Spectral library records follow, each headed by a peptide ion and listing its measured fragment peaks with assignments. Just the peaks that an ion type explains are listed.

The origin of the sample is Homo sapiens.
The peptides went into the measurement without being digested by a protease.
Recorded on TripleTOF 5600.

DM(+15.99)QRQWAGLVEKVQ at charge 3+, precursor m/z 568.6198
1. 159.093;317 immonium W
2. 246.144;165 y2
3. 357.219;308 y3-NH3
4. 374.239;327 y3
5. 456.283;241 int(VEKV)
6. 503.280;604 y4
7. 547.239;193 b4
8. 602.344;1000 y5
9. 675.295;478 b5
10. 697.418;126 y6-H2O
11. 715.424;182 y6
12. 772.459;756 y7
13. 833.365;268 a6
14. 843.490;154 y8
15. 861.374;419 b6
16. 932.396;467 b7
17. 989.419;364 b8
18. 1074.518;191 a9
19. 1102.503;443 b9
20. 1201.596;172 b10
21. 1441.788;140 y12
22. 1703.843;633 prec
Confidence: confident